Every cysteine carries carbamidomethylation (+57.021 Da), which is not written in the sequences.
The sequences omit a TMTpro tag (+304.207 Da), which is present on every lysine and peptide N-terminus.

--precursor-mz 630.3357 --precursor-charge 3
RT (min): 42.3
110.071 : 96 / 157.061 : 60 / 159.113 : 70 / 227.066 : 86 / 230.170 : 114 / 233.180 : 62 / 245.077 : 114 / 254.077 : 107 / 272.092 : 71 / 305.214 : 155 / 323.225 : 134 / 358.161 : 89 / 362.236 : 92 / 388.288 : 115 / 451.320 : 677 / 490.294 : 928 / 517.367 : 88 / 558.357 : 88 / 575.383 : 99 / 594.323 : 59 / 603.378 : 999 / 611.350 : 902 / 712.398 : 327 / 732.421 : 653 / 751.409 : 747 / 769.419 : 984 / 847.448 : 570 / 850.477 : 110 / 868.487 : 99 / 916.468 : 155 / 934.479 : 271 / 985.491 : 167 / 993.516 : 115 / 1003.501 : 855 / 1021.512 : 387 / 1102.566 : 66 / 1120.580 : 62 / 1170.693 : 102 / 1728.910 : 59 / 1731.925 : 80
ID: GQLEDSSVGTCK 99%
PTMs: only the fixed ones | Calculated monoisotopic mass: 1887.9857 Da | Matched intensity: 87% | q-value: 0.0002 | From protein: Sorting nexin-16 (Snx16, P57769) | Organism: Rattus norvegicus | Order taken from the database: none
Explained peaks:
227.066,internal ED-H2O
245.077,internal ED
305.214,whole tag
358.161,internal LED
362.236,b1
451.320,y1
490.294,b2
575.383,a3
594.323,y2-NH3
603.378,b3
611.350,y2
712.398,y3
732.421,b4
751.409,y4-H2O
769.419,y4
847.448,b5
850.477,y5-H2O
868.487,y5
916.468,b6-H2O
934.479,b6
993.516,a7
1003.501,b7-H2O
1021.512,b7
1102.566,b8-H2O
1120.580,b8

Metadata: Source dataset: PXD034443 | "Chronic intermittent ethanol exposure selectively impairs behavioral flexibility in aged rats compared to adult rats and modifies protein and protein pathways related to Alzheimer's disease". This one is from Rattus norvegicus. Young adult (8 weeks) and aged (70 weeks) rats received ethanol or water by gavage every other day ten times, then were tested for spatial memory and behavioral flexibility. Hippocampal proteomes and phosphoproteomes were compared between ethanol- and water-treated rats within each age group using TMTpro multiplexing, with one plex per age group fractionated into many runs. The sample: material: hippocampus; time: aged (70 weeks old at start); tmt mix: ethanol gavage and water gavage rats; fraction: 20. Proteins were subjected to digestion with trypsin. Source instrument: Q Exactive HF.